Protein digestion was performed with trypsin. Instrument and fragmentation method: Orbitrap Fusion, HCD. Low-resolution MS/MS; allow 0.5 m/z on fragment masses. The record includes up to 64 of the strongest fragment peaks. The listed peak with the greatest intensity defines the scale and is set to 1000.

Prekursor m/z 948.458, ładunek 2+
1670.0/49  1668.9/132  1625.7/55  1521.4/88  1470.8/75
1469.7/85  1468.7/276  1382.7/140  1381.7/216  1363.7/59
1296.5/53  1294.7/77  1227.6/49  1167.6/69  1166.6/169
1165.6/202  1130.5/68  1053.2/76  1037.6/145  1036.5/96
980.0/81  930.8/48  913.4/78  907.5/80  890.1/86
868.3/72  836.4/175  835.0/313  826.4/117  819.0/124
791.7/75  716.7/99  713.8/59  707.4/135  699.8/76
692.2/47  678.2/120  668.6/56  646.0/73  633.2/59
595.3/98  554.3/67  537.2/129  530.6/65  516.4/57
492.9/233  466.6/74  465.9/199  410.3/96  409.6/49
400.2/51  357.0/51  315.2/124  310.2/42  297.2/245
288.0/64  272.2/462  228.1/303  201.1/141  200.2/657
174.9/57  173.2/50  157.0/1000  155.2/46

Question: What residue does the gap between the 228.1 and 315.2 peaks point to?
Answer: The gap amounts to 87.1; the matching residue is serine (S) at residue mass 87.0.

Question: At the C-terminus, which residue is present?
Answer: Residue: arginine (R).

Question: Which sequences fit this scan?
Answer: NISLSSEEEAEGLAGHPR (0.99)

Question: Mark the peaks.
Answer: y1-H2O 157.0; a2 200.2; b2 228.1; y2 272.2; b3-H2O 297.2; b3 315.2; a4 400.2; b4-H2O 410.3; y5 537.2; y7 707.4; y16²⁺ 835.0; y8 836.4; y9 907.5; y10 1036.5; y11 1165.6; y11 iso1 1166.6; y12 1294.7; y13-H2O 1363.7; y13 1381.7; y13 iso1 1382.7; y14 1468.7; y16 1668.9; y16 iso1 1670.0

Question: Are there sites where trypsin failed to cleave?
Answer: No site was missed.

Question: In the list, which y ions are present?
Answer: y2, y5, y7, y8, y9, y10, y11, y12, y13, y14 and y16.

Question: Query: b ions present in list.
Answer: b2 and b3.

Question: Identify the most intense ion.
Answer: The signal at m/z 157.0 corresponds to y1-H2O, namely the last residue (R), charge 1+ after loss of water.